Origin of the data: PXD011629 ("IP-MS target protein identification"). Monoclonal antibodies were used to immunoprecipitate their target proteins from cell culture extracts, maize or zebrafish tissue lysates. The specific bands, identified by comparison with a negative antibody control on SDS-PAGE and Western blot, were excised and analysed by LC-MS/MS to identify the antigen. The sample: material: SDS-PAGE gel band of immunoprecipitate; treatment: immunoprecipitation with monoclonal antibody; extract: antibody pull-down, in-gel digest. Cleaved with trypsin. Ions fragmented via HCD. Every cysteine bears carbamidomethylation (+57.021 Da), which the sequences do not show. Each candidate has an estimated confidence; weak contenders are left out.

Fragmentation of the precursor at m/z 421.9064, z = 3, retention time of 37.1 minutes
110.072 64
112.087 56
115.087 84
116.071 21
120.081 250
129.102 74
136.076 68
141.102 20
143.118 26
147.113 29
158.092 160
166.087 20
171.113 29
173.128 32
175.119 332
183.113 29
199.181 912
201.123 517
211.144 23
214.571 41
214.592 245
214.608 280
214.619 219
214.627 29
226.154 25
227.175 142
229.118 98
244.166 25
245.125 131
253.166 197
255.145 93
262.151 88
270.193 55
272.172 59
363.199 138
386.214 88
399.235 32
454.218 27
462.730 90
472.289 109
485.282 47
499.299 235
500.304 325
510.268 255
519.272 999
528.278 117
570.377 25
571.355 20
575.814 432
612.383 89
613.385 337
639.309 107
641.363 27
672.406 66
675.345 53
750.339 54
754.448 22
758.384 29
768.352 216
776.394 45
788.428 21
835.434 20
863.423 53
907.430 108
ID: LILREEFTSR (prob. 0.99)
PTMs: none; Matched intensity: 55%; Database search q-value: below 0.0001; Taxon: Homo sapiens; Order not shown by the fragments: none
Annotated peaks:
110.072 64 ?
112.087 56 R-NH3 immonium
115.087 84 ?
116.071 21 ?
120.081 250 F immonium
129.102 74 ?
136.076 68 ?
141.102 20 ?
143.118 26 ?
147.113 29 ?
158.092 160 y(1)-NH3
166.087 20 ?
171.113 29 ?
173.128 32 ?
175.119 332 y(1)
183.113 29 ?
199.181 912 a(2)
201.123 517 ?
211.144 23 ?
214.571 41 ?
214.592 245 ?
214.608 280 ?
214.619 219 ?
214.627 29 ?
226.154 25 ?
227.175 142 b(2)
229.118 98 ?
244.166 25 ?
245.125 131 y(2)-NH3
253.166 197 ?
255.145 93 ?
262.151 88 y(2)
270.193 55 int LR
272.172 59 ?
363.199 138 y(3)
386.214 88 ?
399.235 32 int LRE
454.218 27 y(7)-NH3 2+
462.730 90 y(7) 2+
472.289 109 ?
485.282 47 ?
499.299 235 ?
500.304 325 ?
510.268 255 y(4)
519.272 999 y(8) 2+
528.278 117 int LREE
570.377 25 ?
571.355 20 ?
575.814 432 y(9) 2+
612.383 89 ?
613.385 337 ?
639.309 107 y(5)
641.363 27 ?
672.406 66 ?
675.345 53 ?
750.339 54 y(6)-H2O
754.448 22 b(6)
758.384 29 ?
768.352 216 y(6)
776.394 45 ?
788.428 21 ?
835.434 20 ?
863.423 53 ?
907.430 108 y(7)-NH3